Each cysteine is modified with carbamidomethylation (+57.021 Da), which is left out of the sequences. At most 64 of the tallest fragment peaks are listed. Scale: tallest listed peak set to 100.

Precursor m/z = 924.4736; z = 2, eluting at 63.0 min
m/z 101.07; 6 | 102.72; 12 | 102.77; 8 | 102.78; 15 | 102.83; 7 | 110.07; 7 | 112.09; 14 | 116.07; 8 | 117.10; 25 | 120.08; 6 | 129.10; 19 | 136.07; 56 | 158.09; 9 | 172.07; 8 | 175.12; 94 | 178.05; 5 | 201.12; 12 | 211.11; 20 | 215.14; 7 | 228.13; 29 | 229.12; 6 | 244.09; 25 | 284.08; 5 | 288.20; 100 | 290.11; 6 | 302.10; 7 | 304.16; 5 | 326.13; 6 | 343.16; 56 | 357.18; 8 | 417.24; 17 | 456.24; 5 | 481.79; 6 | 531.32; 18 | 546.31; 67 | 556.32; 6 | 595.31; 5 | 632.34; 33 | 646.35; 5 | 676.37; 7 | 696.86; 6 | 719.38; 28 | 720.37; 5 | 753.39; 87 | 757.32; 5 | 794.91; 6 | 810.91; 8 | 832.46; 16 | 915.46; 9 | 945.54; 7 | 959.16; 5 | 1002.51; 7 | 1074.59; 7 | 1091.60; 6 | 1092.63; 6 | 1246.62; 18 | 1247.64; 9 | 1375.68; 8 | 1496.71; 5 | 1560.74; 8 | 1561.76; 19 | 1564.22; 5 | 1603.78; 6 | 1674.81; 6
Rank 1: VQDLEGDELLYRELR (confidence 99%)
Modified residues: none; Molecular formula: C80H130N22O28; Monoisotopic mass: 1846.9425 Da; Intensity explained: 77%; From protein: DNA-directed RNA polymerase subunit beta' (rpoC, Q8CJT1); Position in protein: 231-245; Protein's organism: Streptomyces coelicolor; Measured neutral mass: 1846.933 Da; Residues the ladder does not order: V1-Q2, G6-D7, L9-R12
Ions assigned: 101.07 -> imm. Q; 112.09 -> imm. R-NH3; 136.07 -> imm. Y; 158.09 -> y1-NH3; 175.12 -> y1; 201.12 -> internal DL-CO; 211.11 -> b2-NH3; 228.13 -> b2; 229.12 -> internal DL; 244.09 -> internal QD; 284.08 -> internal EGD-H2O; 288.20 -> y2; 302.10 -> internal EGD; 326.13 -> b3-NH3; 343.16 -> b3; 357.18 -> internal QDL; 417.24 -> y3; 456.24 -> b4; 481.79 -> y7^2+; 546.31 -> y8^2+; 556.32 -> y4-NH3; 595.31 -> y9-NH3^2+; 632.34 -> y10^2+; 696.86 -> y11^2+; 719.38 -> y5-NH3; 753.39 -> y12^2+; 757.32 -> b7; 810.91 -> y13^2+; 832.46 -> y6-NH3; 915.46 -> prec-H2O^2+; 945.54 -> y7-NH3; 1074.59 -> y8-NH3; 1091.60 -> y8; 1246.62 -> y10-NH3; 1375.68 -> y11-NH3; 1560.74 -> b13; 1603.78 -> y13-NH3

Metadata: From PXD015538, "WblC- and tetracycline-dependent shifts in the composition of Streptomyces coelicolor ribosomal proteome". The sample was prepared from Streptomyces coelicolor A3(2). Conditions of this sample: strain: A3(2); material: 70S ribosome fraction; genotype: wild type; treatment: untreated. The protein sample was treated with trypsin for digestion. The mass spectrometer used was Q Exactive, with HCD as the fragmentation method.